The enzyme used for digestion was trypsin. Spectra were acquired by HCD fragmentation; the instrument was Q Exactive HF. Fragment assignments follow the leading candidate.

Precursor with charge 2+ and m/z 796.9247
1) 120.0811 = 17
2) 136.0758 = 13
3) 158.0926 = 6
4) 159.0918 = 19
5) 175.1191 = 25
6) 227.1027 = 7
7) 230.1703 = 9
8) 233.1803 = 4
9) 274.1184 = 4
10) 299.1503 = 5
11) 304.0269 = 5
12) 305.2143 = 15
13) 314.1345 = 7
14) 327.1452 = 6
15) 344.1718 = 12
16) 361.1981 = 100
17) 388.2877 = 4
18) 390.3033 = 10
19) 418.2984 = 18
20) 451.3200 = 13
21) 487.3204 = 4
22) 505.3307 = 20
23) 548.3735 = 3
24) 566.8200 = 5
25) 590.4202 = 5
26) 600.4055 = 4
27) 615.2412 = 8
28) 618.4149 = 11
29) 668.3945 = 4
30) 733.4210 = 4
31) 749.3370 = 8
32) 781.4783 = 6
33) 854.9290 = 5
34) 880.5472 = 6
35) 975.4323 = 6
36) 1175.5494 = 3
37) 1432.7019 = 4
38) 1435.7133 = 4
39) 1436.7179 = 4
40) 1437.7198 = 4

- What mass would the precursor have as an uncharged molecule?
  (m/z − 1.00728) × 2 = 1591.835 Da.

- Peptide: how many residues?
  10 residues.

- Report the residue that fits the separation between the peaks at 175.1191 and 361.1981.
  The match is tryptophan (W): gap 186.0790, residue mass 186.0793.

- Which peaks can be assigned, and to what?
  y1 at 175.1191, y2 at 361.1981, y5 at 749.3370, y7 at 975.4323, y9 at 1175.5494, b1 at 418.2984, b2 at 505.3307, b3 at 618.4149, y1-17 at 158.0926, y2-17 at 344.1718, b2-18 at 487.3204, b3-18 at 600.4055, a1 at 390.3033, a3 at 590.4202, int PE at 227.1027, int SW at 274.1184, int PES at 314.1345, int PESWD at 615.2412, immonium W at 159.0918, whole tag at 305.2143

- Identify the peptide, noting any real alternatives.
  (+304.21)-LSLPESWDWR
Confidence: 99%

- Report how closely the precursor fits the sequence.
  m/z (calc) = 796.9232; error = +1.8 ppm.